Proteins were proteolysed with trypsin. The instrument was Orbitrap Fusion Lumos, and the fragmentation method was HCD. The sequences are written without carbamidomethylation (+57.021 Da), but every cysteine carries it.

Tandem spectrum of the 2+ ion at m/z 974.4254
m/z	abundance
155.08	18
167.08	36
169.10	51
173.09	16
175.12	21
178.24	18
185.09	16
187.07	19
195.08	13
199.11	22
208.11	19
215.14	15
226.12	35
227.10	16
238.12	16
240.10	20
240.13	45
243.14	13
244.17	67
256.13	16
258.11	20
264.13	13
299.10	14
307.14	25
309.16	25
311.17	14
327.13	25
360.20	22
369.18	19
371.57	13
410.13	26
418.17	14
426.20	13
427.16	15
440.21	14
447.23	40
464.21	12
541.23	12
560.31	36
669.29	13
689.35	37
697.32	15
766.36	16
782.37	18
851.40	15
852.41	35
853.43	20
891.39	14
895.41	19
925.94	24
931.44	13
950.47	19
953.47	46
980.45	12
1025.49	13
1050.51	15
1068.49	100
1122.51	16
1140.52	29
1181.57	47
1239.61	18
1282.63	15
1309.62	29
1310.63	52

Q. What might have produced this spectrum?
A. IEGS[Phospho]GDQIDTYELSGGAR, confident, 99%

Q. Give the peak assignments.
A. 175.12 [y1], 215.14 [a2], 243.14 [b2], 360.20 [y4], 369.18 [b4-H3PO4], 426.20 [b5-H3PO4], 447.23 [y5], 541.23 [b6-H3PO4], 560.31 [y6], 669.29 [b7-H3PO4], 689.35 [y7], 782.37 [b8-H3PO4], 852.41 [y8], 953.47 [y9], 1068.49 [y10], 1181.57 [y11], 1309.62 [y12]